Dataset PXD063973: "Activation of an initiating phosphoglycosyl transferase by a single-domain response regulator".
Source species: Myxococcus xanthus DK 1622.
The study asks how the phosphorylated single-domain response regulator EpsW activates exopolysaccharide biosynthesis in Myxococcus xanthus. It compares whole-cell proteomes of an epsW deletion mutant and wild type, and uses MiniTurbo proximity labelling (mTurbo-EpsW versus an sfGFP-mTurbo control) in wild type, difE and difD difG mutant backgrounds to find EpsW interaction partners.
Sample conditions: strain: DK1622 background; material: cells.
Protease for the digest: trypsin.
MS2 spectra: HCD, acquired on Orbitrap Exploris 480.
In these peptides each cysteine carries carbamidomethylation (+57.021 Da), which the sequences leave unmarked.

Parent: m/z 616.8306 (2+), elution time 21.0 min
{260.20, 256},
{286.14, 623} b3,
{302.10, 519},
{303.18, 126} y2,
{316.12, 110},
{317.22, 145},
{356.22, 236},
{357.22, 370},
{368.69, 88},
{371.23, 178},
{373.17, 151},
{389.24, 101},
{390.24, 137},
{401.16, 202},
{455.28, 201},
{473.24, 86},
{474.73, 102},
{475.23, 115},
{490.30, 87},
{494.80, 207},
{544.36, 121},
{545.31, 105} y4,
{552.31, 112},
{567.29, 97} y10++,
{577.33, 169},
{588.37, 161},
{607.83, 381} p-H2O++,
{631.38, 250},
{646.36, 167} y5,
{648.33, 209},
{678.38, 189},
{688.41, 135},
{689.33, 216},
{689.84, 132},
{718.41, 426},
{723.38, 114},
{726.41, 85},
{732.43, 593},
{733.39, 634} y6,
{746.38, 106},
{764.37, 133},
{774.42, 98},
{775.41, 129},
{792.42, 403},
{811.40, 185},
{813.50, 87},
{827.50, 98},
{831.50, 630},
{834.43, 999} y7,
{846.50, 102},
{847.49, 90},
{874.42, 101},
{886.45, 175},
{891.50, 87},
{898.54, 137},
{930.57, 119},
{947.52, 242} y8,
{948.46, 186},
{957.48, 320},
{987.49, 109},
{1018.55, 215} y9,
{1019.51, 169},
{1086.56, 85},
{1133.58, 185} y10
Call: VDALTSTLEQR - 0.99
Chemical formula: C51H89N15O20
Mass error: +4.7 ppm
Bond coverage: 8 of 10
Protein match: Thioesterase (MXAN_5464, Q1D166)
Location: 22-32
Probable co-eluting peptide: GDEVVTSGGILGK, 2+, precursor 616.33. Ions: b3 302.10, y3 317.22, y7 631.38, y8 732.43, y9 831.50, y10 930.57